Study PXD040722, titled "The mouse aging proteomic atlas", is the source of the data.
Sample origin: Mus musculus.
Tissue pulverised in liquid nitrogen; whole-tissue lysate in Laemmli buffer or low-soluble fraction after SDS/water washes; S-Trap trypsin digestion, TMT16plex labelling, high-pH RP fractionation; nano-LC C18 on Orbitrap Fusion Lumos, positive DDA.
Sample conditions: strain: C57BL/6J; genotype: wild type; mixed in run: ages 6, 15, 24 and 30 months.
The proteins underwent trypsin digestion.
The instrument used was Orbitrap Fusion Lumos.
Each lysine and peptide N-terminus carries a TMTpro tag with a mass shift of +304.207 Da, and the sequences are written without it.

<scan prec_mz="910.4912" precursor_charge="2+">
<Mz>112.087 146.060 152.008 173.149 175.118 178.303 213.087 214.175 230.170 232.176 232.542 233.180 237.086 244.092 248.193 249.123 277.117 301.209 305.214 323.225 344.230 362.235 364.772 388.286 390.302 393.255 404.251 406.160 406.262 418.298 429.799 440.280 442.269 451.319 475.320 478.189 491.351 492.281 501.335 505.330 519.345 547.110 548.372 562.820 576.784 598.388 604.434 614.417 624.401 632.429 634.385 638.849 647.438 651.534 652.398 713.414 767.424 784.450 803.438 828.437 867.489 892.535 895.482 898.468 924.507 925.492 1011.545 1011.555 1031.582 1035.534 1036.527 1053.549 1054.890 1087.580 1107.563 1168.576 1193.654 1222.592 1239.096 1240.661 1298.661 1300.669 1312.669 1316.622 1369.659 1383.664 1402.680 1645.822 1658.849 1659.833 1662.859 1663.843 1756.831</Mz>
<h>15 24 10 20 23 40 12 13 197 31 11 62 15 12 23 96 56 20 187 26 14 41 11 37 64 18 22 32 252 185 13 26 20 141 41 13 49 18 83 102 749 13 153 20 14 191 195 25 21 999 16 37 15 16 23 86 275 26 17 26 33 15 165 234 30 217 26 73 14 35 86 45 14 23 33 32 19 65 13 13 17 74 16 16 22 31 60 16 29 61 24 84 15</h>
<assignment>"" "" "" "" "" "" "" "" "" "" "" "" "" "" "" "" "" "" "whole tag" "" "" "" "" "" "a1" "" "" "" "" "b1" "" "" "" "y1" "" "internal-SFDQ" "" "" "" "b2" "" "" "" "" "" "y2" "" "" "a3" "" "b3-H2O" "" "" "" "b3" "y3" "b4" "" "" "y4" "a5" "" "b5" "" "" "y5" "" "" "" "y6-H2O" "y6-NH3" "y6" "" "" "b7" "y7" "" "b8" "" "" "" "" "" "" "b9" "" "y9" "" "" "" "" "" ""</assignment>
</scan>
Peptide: LSFDQPN(+0.98)DFK (very strong, 99%)
PTMs: deamidation on N7; Monoisotopic mass: 1818.9649 Da; Mass error: +1.6 ppm; Share of listed intensity explained: 32%; Cleavages seen: 9 of 9; Taxon: Mus musculus; Order taken from the database: none